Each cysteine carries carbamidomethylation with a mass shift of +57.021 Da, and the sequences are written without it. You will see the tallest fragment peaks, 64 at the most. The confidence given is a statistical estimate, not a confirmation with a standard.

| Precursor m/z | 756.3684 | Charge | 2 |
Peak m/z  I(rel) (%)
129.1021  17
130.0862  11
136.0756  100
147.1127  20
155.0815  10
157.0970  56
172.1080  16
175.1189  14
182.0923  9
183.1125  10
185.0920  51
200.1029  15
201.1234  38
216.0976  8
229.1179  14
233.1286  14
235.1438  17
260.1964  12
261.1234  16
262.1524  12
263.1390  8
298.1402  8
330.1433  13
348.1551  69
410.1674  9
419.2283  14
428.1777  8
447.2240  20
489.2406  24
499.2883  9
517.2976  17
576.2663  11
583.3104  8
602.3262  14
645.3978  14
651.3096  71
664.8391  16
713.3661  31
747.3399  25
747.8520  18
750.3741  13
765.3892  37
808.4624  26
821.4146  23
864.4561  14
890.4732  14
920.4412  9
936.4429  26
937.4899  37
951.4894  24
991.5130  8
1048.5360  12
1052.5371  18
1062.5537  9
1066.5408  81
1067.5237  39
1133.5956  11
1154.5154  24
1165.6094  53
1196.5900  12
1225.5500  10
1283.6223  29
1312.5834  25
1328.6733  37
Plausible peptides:
#1 EVSGSTSVYLGQER - secure
Mods: none | Formula: C63H102N18O25 | Mass error: -2.7 ppm | Backbone bonds with an ion: 9 of 13 | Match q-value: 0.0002 | Residues whose order the peaks leave open: E1-V2, G4-S5, G11-E13
Ion assignments:
- 136.08: Imm-Y
- 175.12: y1
- 201.12: a2
- 229.12: b2
- 298.14: b3-H2O
- 489.24: y4
- 602.33: y5
- 747.85: parent-NH3^2
- 765.39: y6
- 864.46: y7
- 951.49: y8
- 1052.54: y9
- 1196.59: y11
- 1283.62: y12

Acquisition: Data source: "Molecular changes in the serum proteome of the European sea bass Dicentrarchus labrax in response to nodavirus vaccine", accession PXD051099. Origin (species): Dicentrarchus labrax. Sample conditions: material: blood serum. Digested with trypsin. Mass spectrometer: Orbitrap Exploris 480.